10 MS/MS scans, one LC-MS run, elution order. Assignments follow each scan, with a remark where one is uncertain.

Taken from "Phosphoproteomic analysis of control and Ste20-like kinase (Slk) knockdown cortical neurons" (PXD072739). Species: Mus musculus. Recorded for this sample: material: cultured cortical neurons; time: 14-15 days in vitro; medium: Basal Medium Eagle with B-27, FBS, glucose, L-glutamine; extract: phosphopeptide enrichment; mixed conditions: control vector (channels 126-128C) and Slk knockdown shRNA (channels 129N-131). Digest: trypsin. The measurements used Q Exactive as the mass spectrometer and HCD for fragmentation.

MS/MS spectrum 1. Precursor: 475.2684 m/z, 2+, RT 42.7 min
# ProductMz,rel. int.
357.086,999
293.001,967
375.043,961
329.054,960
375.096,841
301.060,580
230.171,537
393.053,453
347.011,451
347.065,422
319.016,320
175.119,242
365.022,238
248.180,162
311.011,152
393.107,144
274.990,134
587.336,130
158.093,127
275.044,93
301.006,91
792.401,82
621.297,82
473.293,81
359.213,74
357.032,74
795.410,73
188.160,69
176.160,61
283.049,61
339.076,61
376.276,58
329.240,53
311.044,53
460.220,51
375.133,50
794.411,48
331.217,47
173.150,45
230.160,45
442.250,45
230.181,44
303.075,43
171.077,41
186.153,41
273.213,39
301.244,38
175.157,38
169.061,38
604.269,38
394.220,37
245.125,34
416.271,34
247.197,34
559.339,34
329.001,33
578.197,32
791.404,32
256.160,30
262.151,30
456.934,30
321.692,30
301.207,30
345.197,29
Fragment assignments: y1-NH3 (158.093), y1 (175.119), whole tag (230.171), y2-NH3 (245.125), y2 (262.151), a1 (301.244), b1 (329.240), b2 (416.271), y4-NH3 (460.220), b3 (473.293), a4 (559.339), b4 (587.336), y6-NH3 (604.269), y6 (621.297)
Match: (tmt)-VSGNTSR
Match probability: 85%
Species: Mus musculus
Order taken from the database: none

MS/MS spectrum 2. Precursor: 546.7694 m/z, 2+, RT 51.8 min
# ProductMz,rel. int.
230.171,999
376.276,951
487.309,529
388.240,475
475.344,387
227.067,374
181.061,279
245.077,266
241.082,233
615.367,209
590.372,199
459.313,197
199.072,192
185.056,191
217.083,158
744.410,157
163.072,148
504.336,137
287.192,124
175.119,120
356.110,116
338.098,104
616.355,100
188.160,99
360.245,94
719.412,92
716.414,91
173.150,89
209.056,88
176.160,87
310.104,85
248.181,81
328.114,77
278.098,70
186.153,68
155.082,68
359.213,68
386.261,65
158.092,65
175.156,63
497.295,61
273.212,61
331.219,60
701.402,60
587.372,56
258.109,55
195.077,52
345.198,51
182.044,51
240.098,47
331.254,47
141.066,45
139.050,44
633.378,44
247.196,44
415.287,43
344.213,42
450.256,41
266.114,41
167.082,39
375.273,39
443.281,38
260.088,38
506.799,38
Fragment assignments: no ion series assigned
Match: unknown

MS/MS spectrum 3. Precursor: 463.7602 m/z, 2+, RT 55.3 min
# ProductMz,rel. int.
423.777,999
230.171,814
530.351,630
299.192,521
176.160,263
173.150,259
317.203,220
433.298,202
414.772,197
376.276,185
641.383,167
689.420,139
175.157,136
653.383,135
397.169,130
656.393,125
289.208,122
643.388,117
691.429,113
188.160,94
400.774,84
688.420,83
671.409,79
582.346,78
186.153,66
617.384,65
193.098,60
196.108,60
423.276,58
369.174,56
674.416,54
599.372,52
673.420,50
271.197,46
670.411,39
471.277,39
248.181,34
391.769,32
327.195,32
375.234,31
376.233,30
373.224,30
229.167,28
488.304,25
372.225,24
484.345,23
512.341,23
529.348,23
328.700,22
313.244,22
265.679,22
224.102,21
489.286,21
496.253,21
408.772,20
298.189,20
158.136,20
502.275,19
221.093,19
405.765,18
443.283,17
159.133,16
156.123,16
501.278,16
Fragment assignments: no ion series assigned
Match: no confident match

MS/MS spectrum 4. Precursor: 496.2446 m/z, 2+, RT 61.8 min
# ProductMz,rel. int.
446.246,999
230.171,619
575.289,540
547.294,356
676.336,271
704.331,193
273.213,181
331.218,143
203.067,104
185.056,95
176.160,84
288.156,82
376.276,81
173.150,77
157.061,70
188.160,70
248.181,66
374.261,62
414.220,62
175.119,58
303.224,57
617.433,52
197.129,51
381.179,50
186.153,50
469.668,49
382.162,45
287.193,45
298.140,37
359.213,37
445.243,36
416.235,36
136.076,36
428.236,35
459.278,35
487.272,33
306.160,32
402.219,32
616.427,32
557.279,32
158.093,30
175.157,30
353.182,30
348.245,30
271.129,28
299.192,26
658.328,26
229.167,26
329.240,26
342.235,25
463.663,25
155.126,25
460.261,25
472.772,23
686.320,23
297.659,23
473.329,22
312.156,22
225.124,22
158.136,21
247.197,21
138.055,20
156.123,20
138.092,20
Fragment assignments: y1-NH3 (158.093), y1 (175.119), a3 (288.156), b3-H2O (298.140), y2 (331.218), y3 (460.261), y5-H2O (658.328), y5 (676.336)
Match: (ac)-SSVSEERR
Match probability: 40%

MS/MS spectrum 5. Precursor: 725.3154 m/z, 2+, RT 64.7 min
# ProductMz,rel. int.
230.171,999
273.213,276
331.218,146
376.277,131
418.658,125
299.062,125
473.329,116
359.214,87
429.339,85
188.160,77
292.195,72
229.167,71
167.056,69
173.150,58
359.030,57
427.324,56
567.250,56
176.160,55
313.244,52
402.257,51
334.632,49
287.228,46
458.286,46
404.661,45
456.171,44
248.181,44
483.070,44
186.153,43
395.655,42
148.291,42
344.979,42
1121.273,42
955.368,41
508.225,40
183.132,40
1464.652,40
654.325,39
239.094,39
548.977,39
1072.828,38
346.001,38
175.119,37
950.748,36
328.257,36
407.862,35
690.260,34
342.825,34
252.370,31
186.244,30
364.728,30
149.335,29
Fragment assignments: no ion series assigned
Match: none found

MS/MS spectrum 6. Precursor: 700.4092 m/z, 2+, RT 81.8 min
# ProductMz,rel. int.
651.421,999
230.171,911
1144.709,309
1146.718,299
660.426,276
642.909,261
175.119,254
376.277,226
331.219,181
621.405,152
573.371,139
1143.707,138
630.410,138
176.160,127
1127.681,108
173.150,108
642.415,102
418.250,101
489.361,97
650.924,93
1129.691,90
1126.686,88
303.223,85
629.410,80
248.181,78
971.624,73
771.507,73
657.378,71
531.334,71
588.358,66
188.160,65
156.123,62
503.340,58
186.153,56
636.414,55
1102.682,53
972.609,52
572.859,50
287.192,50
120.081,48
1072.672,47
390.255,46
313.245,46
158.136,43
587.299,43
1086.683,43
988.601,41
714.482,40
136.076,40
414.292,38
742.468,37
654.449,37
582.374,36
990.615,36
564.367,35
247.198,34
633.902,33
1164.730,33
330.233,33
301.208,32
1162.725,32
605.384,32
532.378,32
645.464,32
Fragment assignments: y1 (175.119), whole tag (230.171), a1 (303.223), b1 (331.219), a2 (390.255), b2 (418.250), a3 (503.340), b3 (531.334), y2 (532.378), b7-H3PO4^2 (564.367), b4 (588.358), y3 (645.464), p-H3PO4^2 (651.421), b5-H3PO4 (657.378), y4-H3PO4 (714.482), y5-H3PO4 (771.507), y7-H3PO4 (971.624)
Match: (tmt)-TSLGS(ph)LK(tmt)R
Match probability: 95%
Species: Mus musculus
Order taken from the database: none

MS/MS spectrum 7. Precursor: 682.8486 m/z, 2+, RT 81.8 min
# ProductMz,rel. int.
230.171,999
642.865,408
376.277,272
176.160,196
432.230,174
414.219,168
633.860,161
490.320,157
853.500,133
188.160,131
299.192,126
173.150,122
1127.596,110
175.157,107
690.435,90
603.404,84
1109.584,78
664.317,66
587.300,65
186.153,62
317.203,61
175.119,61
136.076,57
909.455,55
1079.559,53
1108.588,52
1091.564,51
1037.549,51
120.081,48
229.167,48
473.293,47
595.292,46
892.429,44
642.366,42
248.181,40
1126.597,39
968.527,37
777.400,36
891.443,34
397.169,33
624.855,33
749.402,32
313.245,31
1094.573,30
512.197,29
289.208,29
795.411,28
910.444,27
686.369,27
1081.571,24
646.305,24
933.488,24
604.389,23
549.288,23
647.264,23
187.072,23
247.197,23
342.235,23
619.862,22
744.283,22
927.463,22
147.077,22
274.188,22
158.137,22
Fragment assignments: imm Y (136.076), whole tag (230.171), y1 (376.277), b1 (397.169), b2-H3PO4 (414.219), y2-NH3 (473.293), y2 (490.320), b2 (512.197), y3 (603.404), p-H3PO4^2 (633.860), a3 (647.264), b4-H3PO4 (664.317), y4 (690.435), b4-H2O (744.283), b5-H3PO4 (777.400), y5 (853.500), b6-H3PO4 (891.443), y6 (968.527)
Match: (tmt)-S(ph)DYSLNK(tmt)
Match probability: 98%
Species: Mus musculus
Order taken from the database: none

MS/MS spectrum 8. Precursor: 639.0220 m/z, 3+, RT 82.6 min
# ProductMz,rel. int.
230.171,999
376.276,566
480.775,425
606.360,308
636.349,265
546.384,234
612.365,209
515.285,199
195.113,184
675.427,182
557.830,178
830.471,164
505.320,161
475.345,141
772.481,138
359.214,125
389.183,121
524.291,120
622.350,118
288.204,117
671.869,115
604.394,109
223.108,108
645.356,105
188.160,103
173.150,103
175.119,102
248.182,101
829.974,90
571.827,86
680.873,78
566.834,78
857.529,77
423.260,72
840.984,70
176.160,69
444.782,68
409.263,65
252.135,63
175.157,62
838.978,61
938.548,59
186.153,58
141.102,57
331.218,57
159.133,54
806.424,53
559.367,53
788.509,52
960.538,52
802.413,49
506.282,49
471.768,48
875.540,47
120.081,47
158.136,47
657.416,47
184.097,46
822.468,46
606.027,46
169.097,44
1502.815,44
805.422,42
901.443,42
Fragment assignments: whole tag (230.171), a1 (331.218), b1 (359.214), y1 (376.276), b3^2 (423.260), b4-H2O^2 (471.768), y2 (475.345), b4^2 (480.775), b5-H3PO4^2 (515.285), y3 (546.384), b6-H3PO4^2 (571.827), p-H3PO4^3 (606.360), b7-H3PO4^2 (636.349), y4-H2O (657.416), b8-H3PO4^2 (671.869), y4 (675.427), y5 (788.509), y6-H3PO4 (857.529), b4 (960.538)
Match: (tmt)-EK(tmt)EDS(ph)LEAVK(tmt)
Match probability: 95%
Species: Mus musculus
Order taken from the database: K2-E3

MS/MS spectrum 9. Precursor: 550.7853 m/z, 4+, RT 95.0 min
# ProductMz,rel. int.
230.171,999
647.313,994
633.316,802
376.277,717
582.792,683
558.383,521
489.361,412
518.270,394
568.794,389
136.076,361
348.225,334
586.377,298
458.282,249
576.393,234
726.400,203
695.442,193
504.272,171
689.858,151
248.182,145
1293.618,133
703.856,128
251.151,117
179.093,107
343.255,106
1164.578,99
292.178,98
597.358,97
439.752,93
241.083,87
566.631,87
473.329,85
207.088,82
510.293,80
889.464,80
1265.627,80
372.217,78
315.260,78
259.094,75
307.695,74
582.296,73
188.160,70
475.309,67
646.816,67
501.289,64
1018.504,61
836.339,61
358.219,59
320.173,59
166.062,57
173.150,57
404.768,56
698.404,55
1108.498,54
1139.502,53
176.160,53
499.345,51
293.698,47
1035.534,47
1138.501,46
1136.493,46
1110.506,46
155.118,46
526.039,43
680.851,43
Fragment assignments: no ion series assigned
Match: unknown

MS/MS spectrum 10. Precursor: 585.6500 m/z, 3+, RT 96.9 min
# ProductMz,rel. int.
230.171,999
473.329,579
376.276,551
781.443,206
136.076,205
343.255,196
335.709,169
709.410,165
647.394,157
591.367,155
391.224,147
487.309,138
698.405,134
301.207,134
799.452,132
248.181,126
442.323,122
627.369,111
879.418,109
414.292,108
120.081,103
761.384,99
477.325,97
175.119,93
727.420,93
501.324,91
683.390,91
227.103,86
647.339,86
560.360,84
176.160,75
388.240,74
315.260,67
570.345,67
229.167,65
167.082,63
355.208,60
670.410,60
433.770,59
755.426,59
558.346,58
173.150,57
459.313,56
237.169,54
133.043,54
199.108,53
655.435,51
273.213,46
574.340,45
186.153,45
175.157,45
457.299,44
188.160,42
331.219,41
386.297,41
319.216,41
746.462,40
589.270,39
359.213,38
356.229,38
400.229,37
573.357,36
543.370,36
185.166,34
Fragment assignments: imm C(cam) (133.043), whole tag (230.171), y2^2 (237.169), a1 (273.213), b1 (301.207), y1 (376.276), b2 (388.240), a3 (459.313), y2 (473.329), b3 (487.309), b4 (647.339), y4-H3PO4 (655.435), b5 (761.384)
Match: (tmt)-ASVC(cam)NLQIS(ph)PK(tmt)
Match probability: 85%
Lower-ranked matches: (tmt)-LVTS(ph)DPEINTK(tmt), 10%
The fragments do not clearly separate these candidates.
Species: Mus musculus
Order taken from the database: L6-S9